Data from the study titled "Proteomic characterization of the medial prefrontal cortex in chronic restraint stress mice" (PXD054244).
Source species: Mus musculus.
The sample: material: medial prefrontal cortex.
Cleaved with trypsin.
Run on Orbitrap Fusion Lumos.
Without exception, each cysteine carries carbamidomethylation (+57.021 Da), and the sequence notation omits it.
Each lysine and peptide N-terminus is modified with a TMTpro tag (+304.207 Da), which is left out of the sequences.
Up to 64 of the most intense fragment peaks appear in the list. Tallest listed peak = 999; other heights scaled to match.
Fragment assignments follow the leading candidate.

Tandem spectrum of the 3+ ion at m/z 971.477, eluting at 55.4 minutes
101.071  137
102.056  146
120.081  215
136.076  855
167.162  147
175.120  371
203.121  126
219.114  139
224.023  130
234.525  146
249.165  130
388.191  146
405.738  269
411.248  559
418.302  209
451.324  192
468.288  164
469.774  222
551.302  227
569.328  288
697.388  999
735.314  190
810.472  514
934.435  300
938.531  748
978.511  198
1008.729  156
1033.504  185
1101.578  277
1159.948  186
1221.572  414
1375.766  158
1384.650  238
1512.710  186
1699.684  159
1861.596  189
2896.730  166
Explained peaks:
- 101.071: Imm-Q
- 102.056: Imm-E
- 136.076: Imm-Y
- 175.120: y(1)
- 411.248: y(3)
- 569.328: b(2)
- 697.388: b(3)
- 810.472: b(4)
- 934.435: y(8)
- 938.531: b(5)
- 1033.504: y(9)
- 1221.572: y(11)
- 1384.650: y(12)
- 1512.710: y(14)
Best candidate: YTQLQYIGEGAYGMVSSAYDHVR (0.90)
Formula: C124[13C]7H195N31[15N]2O40S | Theoretical neutral mass: 2911.4135 Da | From protein: Mitogen-activated protein kinase 3 (Mapk3, Q63844) | Protein positions: 43-65 | Protein's organism: Mus musculus | Neutral mass: 2911.409 Da | Residues whose order the peaks leave open: Y1-T2, Y6-E9, G10-A11, G13-M14, S16-D20, H21-V22